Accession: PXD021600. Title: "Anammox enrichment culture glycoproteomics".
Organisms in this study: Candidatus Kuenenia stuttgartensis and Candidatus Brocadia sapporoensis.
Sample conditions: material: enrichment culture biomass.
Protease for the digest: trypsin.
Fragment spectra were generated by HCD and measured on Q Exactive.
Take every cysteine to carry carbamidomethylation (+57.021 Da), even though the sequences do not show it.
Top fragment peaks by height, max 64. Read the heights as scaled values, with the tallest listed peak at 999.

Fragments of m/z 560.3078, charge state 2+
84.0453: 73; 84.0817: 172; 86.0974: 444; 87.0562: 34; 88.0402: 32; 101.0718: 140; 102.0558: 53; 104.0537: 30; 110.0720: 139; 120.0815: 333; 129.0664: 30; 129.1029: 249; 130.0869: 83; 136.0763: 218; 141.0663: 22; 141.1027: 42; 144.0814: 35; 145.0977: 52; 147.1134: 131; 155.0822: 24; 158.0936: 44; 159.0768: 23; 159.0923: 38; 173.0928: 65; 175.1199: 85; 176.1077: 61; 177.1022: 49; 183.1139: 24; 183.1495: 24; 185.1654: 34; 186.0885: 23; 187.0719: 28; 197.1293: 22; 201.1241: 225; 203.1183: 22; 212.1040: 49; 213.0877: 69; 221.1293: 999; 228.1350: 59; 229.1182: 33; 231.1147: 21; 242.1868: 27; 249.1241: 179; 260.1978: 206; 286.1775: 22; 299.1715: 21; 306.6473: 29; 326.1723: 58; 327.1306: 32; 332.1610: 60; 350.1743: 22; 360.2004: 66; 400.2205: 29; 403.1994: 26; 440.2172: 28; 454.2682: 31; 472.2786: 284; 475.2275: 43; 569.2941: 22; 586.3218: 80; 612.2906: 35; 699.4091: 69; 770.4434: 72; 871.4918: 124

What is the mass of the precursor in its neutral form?
1118.601 Da [(m/z − 1.00728) × 2].

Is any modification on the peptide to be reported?
The answer is no.

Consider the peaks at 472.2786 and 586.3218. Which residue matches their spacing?
Difference 114.0432, in line with asparagine (N) (residue mass 114.0429).

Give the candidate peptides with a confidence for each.
- TFTALNPDLK, 99%

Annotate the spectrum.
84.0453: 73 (none); 84.0817: 172 (imm. K-NH3); 86.0974: 444 (imm. L/I); 87.0562: 34 (imm. N); 88.0402: 32 (imm. D); 101.0718: 140 (none); 102.0558: 53 (none); 104.0537: 30 (none); 110.0720: 139 (none); 120.0815: 333 (imm. F); 129.0664: 30 (none); 129.1029: 249 (y1-H2O); 130.0869: 83 (y1-NH3); 136.0763: 218 (none); 141.0663: 22 (none); 141.1027: 42 (none); 144.0814: 35 (none); 145.0977: 52 (int TA-CO); 147.1134: 131 (y1); 155.0822: 24 (int TA-H2O); 158.0936: 44 (none); 159.0768: 23 (none); 159.0923: 38 (none); 173.0928: 65 (int TA); 175.1199: 85 (none); 176.1077: 61 (none); 177.1022: 49 (none); 183.1139: 24 (none); 183.1495: 24 (none); 185.1654: 34 (none); 186.0885: 23 (none); 187.0719: 28 (none); 197.1293: 22 (none); 201.1241: 225 (int DL-CO); 203.1183: 22 (none); 212.1040: 49 (int NP); 213.0877: 69 (int PD); 221.1293: 999 (a2); 228.1350: 59 (int LN); 229.1182: 33 (int DL); 231.1147: 21 (b2-H2O); 242.1868: 27 (y2-H2O); 249.1241: 179 (b2); 260.1978: 206 (y2); 286.1775: 22 (int TAL); 299.1715: 21 (int ALN); 306.6473: 29 (none); 326.1723: 58 (int PDL); 327.1306: 32 (int NPD); 332.1610: 60 (b3-H2O); 350.1743: 22 (b3); 360.2004: 66 (none); 400.2205: 29 (int TALN); 403.1994: 26 (b4-H2O); 440.2172: 28 (int LNPD); 454.2682: 31 (y4-H2O); 472.2786: 284 (y4); 475.2275: 43 (none); 569.2941: 22 (y5-NH3); 586.3218: 80 (y5); 612.2906: 35 (none); 699.4091: 69 (y6); 770.4434: 72 (y7); 871.4918: 124 (y8)

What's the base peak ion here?
m/z 221.1293 is labelled a2, which refers to the first 2 residues (TF), charge 1+, minus CO.

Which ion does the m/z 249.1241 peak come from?
At m/z 249.1241 the ion is b2, which denotes the first 2 residues (TF), charge 1+.

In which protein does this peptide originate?
Uncharacterized protein (KsCSTR_28500, A0A2C9CKI2, Kuenenia stuttgartiensis), residues 102 to 111.